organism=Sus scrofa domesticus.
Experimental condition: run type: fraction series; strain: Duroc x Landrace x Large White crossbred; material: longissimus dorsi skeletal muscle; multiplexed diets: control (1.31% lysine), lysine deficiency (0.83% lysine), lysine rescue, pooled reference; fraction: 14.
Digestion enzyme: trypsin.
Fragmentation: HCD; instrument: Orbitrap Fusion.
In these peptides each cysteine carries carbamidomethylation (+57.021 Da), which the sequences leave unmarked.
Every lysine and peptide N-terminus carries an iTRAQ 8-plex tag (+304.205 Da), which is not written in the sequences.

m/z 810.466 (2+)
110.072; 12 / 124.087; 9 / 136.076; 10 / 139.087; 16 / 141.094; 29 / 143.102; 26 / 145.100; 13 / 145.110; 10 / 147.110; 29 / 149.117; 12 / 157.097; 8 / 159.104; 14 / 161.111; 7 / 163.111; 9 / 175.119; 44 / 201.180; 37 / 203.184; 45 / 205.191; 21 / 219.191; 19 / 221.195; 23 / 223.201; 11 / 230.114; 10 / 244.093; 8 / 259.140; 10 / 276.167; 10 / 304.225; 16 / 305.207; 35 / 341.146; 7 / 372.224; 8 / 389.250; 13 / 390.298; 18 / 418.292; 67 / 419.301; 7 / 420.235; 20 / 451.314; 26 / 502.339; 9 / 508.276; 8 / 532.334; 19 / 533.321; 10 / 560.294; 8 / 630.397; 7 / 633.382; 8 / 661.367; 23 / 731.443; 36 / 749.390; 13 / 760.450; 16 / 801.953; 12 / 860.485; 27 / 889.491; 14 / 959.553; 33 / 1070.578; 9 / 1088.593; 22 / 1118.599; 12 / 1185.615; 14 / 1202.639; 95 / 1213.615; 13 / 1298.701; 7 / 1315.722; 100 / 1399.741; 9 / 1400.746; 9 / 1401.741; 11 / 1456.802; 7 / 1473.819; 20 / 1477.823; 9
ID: INEVETQILTR
Conf.: 99%
Also possible: none
Formula: C63[13C]7H122N19[15N]O23 | Theoretical neutral mass: 1618.9197 Da | Explained intensity: 42% | Cleavages seen: 10 of 10 | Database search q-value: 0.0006 | From protein: Actinin alpha 2 (ACTN2, A0A8D1QD64) | Species: Sus scrofa | Precursor neutral mass: 1618.917 Da | Cleavage: one end was not made by the enzyme | Order not fixed by the main ion series: none
Peak identities: 175.119 y1; 230.114 int(TQ); 244.093 int(NE); 259.140 y2-NH3; 276.167 y2; 372.224 y3-NH3; 389.250 y3; 390.298 a1; 418.292 b1; 502.339 y4; 532.334 b2; 630.397 y5; 633.382 a3; 731.443 y6; 760.450 b4; 801.953 precursor-NH3 2+; 860.485 y7; 889.491 b5; 959.553 y8; 1070.578 y9-H2O; 1088.593 y9; 1118.599 b7; 1185.615 y10-NH3; 1202.639 y10